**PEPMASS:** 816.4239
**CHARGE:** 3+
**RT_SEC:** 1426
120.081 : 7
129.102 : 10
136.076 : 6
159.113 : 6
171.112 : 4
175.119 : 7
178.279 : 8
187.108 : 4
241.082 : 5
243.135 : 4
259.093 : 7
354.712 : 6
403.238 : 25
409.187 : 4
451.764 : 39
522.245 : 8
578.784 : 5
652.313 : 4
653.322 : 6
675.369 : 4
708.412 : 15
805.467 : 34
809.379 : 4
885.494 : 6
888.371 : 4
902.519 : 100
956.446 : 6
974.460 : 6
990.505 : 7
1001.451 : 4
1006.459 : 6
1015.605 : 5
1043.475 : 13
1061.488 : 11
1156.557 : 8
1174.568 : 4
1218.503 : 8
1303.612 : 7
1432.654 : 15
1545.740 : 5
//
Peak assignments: imm(F) 120.08, a2 159.11, y1 175.12, b2 187.11, internal EE-18 241.08, internal LE 243.14, internal EE 259.09, y6^2 354.71, y7^2 403.24, y8^2 451.76, b10-18^2 522.25, b11-18^2 578.78, b12^2 652.31, b6 653.32, y6 708.41, y7 805.47, b8-18 809.38, y8-17 885.49, y8 902.52, b9-18 956.45, b9 974.46, y9 1015.61, b10-18 1043.48, b10 1061.49, b11-18 1156.56, b11 1174.57, b12 1303.61, b13 1432.65, b14 1545.74
Peptide candidates:
- SVLDHTSSFSLEELPPPVHLSR (confidence 0.99)
Modified residues: none | Molecular formula: C109H171N29O35 | Error: +0.3 ppm | Bond coverage: 11 of 21 | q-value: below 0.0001 | Protein: Tudor domain-containing protein 7 (Tdrd7, Q8K1H1) | Protein positions: 876-897 | Protein's organism: Mus musculus | Observed mass: 2446.250 Da | Stretches of unproven order: S1-V2, L3-T6, S7-F9, P17-S21

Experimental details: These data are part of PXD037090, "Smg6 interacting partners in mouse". The sample was prepared from Mus musculus. Conditions of this sample: material: chromatoid body from testis; genotype: Smg6 germ-cell conditional knockout (Ngn3-Cre); extract: DDX4 immunoprecipitation (chromatoid body isolation). Peptides were generated by digestion with trypsin. Spectra were recorded on LTQ Orbitrap Elite using HCD fragmentation.